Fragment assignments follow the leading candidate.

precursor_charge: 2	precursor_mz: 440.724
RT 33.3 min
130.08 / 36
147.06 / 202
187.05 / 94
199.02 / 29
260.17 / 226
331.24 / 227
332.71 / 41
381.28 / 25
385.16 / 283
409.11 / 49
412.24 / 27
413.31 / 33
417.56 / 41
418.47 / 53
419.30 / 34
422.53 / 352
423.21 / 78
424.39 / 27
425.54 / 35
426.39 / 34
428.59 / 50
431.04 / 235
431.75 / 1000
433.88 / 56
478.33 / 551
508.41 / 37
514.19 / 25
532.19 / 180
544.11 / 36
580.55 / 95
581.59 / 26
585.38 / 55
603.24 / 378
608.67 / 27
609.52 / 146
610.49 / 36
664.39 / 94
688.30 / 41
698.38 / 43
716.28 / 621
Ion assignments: y1 +K 147.06; y2 +I 260.17; y3 +A 331.24; y4 +F 478.33; y6 +GE 664.39; y6^2 332.71; y1-NH3 130.08; b2-H2O 199.02; b4-H2O 385.16; b5-H2O 532.19; b6-H2O 603.24; b7-H2O 716.28; precursor-H2O^2 431.75
Suggested sequence: ESGEFAIK, firm
Mods: none | Elemental formula: C39H61N9O14 | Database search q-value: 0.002

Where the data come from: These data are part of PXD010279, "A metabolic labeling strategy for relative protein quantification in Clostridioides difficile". In terms of species, the sample is from Clostridioides difficile 630. The sample: strain: 630Δerm; material: cells; extract: cytosolic protein fraction; medium: brain heart infusion (BHI) complex medium; time: early stationary phase; internal standard: 15N-labelled cells grown on 15N-CDCM. The protease used was trypsin. The peptide ions were fragmented by CID; the mass spectrometer was LTQ Orbitrap Velos. Expect fragment mass errors of up to 0.5 m/z.